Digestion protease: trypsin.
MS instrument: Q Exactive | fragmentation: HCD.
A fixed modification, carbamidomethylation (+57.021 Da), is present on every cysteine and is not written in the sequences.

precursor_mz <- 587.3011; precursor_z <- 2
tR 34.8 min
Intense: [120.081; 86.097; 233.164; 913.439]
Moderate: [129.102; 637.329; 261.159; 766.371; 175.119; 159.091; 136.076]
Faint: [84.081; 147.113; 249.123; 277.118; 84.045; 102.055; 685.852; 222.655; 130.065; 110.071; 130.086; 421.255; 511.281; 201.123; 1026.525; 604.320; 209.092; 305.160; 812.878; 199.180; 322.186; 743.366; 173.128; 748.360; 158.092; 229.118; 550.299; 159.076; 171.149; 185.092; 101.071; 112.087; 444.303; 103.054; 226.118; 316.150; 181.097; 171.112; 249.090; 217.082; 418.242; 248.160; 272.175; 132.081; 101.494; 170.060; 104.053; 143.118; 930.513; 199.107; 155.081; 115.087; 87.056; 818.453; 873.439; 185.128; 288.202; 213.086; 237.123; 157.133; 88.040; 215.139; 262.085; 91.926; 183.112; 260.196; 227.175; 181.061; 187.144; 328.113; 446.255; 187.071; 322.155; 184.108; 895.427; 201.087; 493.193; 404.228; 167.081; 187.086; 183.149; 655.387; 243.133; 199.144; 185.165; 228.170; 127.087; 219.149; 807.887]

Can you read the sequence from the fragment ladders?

Since the precursor at m/z 587.3011 has charge 2+, its neutral mass is 1172.588 Da.

y ladder, starting at 19.018 for water plus a proton, read from the C-terminus:
y1 175.119: +156.101 = R
y2 322.186: +147.067 = F
y3 421.255: +99.069 = V
y4 550.299: +129.044 = E
y5 637.329: +87.030 = S
y6 766.371: +129.042 = E
y7 913.439: +147.068 = F
y8 1026.525: +113.086 = L/I
Mass difference, last y ion to MH+: 147.07 = F

The matching sequence is FLFESEVFR, which has a calculated mass of 1172.587 Da. The steps do not tell L from I, so the letters chosen there are not shown by the ladders.

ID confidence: very strong
Interpreted peaks:
| m/z | ion |
|---|---|
| 175.12 | y1 |
| 322.19 | y2 |
| 421.26 | y3 |
| 550.30 | y4 |
| 637.33 | y5 |
| 766.37 | y6 |
| 913.44 | y7 |
| 1026.53 | y8 |
| 261.16 | b2 |
| 158.09 | y1-NH3 |
| 305.16 | y2-NH3 |
| 404.23 | y3-NH3 |
| 748.36 | y6-H2O |
| 895.43 | y7-H2O |
| 233.16 | a2 |
| 201.12 | internal-EV-CO |
| 217.08 | internal-ES |
| 229.12 | internal-EV |
| 249.12 | internal-FE-CO |
| 277.12 | internal-FE |
| 316.15 | internal-SEV |
| 493.19 | internal-FESE |
| 84.05 | E-H2O immonium |
| 86.10 | L/I immonium |
| 102.06 | E immonium |
| 112.09 | R-NH3 immonium |
| 120.08 | F immonium |